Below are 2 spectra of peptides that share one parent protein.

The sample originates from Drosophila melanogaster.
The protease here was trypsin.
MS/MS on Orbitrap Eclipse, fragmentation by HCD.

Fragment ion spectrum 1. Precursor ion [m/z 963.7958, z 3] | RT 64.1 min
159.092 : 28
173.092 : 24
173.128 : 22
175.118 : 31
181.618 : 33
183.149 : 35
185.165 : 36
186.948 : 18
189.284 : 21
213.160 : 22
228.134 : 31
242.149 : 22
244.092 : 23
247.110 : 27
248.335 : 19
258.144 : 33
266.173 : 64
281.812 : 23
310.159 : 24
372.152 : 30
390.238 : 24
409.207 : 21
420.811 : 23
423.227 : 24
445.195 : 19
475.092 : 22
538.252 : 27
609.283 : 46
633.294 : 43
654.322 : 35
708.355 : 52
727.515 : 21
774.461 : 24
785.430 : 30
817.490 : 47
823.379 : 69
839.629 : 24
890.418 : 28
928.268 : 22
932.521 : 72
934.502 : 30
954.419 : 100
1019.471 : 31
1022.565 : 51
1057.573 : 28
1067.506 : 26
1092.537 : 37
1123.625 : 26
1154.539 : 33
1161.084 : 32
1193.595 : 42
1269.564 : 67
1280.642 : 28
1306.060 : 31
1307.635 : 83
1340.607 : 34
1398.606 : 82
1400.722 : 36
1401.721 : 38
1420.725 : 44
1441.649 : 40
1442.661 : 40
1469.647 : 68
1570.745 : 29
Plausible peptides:
  VSLRFTIDC(+57.02)TNIAEDSIMDVADFEK | 99%
Fragment ions: y8 at 954.419, b11 at 1307.635, y12 at 1398.606, b8 at 932.521, y7 at 823.379, y13 at 1469.647, y11 at 1269.564, y6 at 708.355, b7 at 817.490, y5 at 609.283, b12 at 1420.725, b10 at 1193.595, b9 at 1092.537, b11^2 at 654.322, y10 at 1154.539, y2-H2O at 258.144, internal NI at 228.134, y16-H2O^2 at 890.418, y4 at 538.252, y9 at 1067.506, y3 at 423.227, internal EDSI at 445.195

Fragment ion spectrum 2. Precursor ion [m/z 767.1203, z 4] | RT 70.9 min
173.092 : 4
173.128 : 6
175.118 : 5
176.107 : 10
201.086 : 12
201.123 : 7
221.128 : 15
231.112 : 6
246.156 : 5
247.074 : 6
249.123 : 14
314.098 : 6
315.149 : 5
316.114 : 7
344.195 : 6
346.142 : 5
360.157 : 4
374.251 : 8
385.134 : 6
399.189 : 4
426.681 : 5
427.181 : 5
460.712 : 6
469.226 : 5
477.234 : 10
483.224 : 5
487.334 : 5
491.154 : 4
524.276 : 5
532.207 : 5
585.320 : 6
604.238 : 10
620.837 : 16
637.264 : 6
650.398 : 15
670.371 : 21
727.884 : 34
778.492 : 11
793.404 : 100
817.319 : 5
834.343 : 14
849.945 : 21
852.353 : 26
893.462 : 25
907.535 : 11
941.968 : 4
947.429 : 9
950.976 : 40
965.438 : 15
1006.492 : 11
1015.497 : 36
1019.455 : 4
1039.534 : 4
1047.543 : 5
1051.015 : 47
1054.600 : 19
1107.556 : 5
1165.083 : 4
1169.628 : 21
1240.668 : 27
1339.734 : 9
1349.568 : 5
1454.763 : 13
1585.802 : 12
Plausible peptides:
  FTIDC(+57.02)TNIAEDSIMDVADFEKYIKAR | 99%
Fragment ions: y13^2 at 793.404, y18^2 at 1051.015, y16^2 at 950.976, y17^2 at 1015.497, y12^2 at 727.884, y10 at 1240.668, b7 at 852.353, y15^2 at 893.462, y14^2 at 849.945, y11^2 at 670.371, y9 at 1169.628, y8 at 1054.600, y10^2 at 620.837, a2 at 221.128, y5 at 650.398, b8 at 965.438, b2 at 249.123, b7-H2O at 834.343, y12 at 1454.763, internal AE at 201.086, y13 at 1585.802, y7 at 907.535, y6 at 778.492, y17-H2O^2 at 1006.492, b4 at 477.234, y11 at 1339.734, b8-H2O at 947.429, y3 at 374.251, internal SI at 201.123, internal AED at 316.114, b5 at 637.264, internal SI-CO at 173.128, internal MD at 247.074, b2-H2O at 231.112, b3-H2O at 344.195, y9^2 at 585.320, y2 at 246.156, y4 at 487.334, internal MDV at 346.142, b12-H2O at 1349.568, y19^2 at 1107.556, y1 at 175.118, b9-NH3 at 1019.455, internal AE-CO at 173.092, internal DC(+57.02)TN at 491.154, internal IMD at 360.157, y16-H2O^2 at 941.968

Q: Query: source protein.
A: Large ribosomal subunit protein eL22 (RpL22, P50887).

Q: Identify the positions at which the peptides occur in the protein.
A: VSLRFTIDCTNIAEDSIMDVADFEK (189-213), FTIDCTNIAEDSIMDVADFEKYIKAR (193-218).

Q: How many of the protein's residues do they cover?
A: 30 of its 299 residues (10%).